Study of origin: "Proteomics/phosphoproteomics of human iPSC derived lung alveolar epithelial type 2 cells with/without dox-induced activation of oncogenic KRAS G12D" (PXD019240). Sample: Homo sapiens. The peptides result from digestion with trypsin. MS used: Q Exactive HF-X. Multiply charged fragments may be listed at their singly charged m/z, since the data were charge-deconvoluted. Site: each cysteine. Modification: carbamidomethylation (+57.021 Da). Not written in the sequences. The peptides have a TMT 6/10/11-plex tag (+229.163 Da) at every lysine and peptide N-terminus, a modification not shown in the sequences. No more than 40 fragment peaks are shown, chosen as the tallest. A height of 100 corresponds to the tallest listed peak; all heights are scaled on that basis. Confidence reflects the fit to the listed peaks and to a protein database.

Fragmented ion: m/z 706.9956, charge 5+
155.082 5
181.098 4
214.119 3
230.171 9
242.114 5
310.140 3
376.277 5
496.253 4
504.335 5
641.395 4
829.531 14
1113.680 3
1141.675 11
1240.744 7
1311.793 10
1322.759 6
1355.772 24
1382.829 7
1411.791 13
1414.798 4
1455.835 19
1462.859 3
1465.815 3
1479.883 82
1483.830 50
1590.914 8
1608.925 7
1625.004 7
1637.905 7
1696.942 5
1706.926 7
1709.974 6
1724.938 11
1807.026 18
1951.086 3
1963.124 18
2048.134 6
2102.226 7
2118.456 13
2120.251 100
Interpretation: NQKPSQVN[+0.9840]GAPGSPTEPAGQKQHQK, 98%
Modifications: deamidation on N8; Monoisotopic mass: 3529.9413 Da; Mass error: +0.1 ppm; Explained intensity: 65%; Backbone bonds with an ion: 16 of 24; Neutral mass: 3529.942 Da; Order not shown by the fragments: N1-K3, P4-Q6, G9-A10, G19-Q22
Fragment ions: internal PG (155.082) | intact tag (230.171) | internal PGS (242.114) | y1 (376.277) | y2 (504.335) | y3 (641.395) | b3 (829.531) | a6 (1113.680) | b6 (1141.675) | b7 (1240.744) | y7 (1311.793) | b8 (1355.772) | y8 (1382.829) | a10 (1455.835) | y9-NH3 (1462.859) | b10-H2O (1465.815) | y9 (1479.883) | b10 (1483.830) | y10-H2O (1590.914) | y10 (1608.925) | b12 (1637.905) | a13 (1696.942) | b13-H2O (1706.926) | y11 (1709.974) | b13 (1724.938) | y12 (1807.026) | y14 (1951.086) | y15 (2048.134)